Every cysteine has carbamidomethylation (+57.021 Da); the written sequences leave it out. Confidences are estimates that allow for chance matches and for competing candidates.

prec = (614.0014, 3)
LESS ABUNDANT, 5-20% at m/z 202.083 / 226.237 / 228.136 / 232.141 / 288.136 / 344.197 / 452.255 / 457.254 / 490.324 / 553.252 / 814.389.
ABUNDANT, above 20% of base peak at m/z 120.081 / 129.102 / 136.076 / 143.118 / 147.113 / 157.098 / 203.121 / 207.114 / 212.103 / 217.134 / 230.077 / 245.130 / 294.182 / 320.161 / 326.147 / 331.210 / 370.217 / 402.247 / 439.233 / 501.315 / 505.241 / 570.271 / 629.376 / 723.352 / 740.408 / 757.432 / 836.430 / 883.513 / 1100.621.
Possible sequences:
1. GIPNNLMPFVQQVAVGR, probability 0.90
Mods: none
Bonds covered: 7 of 16
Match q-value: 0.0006
Precursor neutral mass: 1838.982 Da
Peak assignments: {"imm(F)": 120.081, "internal-VG-CO": 129.102, "a2": 143.118, "internal-VG": 157.098, "internal-PN": 212.103, "internal-PF-CO": 217.134, "internal-NL": 228.136, "y2": 232.141, "internal-PF": 245.130, "internal-PNN": 326.147, "y3": 331.210, "internal-PFV": 344.197, "y4": 402.247, "internal-IPNN": 439.233, "y5": 501.315, "internal-PNNLM": 570.271, "y6": 629.376, "b7-NH3": 723.352, "y7-NH3": 740.408, "y7": 757.432, "y10": 1100.621}

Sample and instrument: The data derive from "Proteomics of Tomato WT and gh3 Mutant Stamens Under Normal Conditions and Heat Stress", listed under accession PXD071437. The sample was prepared from Solanum lycopersicum. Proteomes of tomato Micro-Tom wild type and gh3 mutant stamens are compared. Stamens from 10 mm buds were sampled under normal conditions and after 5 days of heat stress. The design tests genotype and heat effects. Recorded for this sample: strain: Micro-Tom; material: stamens from 10 mm floral buds. The digestion used trypsin. The peptides were measured on Q Exactive.